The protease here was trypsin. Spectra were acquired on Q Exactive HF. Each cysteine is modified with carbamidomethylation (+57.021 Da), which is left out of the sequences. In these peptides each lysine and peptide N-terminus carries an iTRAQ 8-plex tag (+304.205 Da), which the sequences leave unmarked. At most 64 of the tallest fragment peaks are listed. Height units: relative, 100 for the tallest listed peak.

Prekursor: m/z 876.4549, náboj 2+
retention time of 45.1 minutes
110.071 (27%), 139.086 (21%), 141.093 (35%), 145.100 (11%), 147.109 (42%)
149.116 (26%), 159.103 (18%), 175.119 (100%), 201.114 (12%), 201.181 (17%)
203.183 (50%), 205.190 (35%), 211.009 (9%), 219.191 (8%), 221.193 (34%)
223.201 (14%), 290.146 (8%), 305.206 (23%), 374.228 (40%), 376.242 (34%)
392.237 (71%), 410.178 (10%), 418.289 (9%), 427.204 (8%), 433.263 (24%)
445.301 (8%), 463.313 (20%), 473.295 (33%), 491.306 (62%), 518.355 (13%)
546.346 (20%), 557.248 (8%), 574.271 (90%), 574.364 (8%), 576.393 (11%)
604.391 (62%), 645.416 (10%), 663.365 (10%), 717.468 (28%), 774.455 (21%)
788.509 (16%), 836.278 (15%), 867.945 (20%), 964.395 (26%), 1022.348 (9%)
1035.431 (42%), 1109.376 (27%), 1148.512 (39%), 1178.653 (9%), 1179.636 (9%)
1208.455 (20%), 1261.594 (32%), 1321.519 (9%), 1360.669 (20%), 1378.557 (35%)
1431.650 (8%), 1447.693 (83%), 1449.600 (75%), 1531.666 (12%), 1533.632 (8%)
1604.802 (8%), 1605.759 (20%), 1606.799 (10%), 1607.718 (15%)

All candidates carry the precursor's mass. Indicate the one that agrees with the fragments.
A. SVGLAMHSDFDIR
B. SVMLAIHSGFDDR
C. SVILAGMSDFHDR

Answer: C

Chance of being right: 0.99
Assigned peaks: 110.07 -> imm. H, 175.12 -> y1, 290.15 -> y2, 392.24 -> b1, 410.18 -> y3-NH3, 427.20 -> y3, 463.31 -> a2, 473.30 -> b2-H2O, 491.31 -> b2, 557.25 -> y4-NH3, 574.27 -> y4, 576.39 -> a3, 604.39 -> b3, 717.47 -> b4, 788.51 -> b5, 867.95 -> parent-NH3(2+), 964.40 -> y8, 1035.43 -> y9, 1148.51 -> y10, 1178.65 -> b9, 1261.59 -> y11, 1360.67 -> y12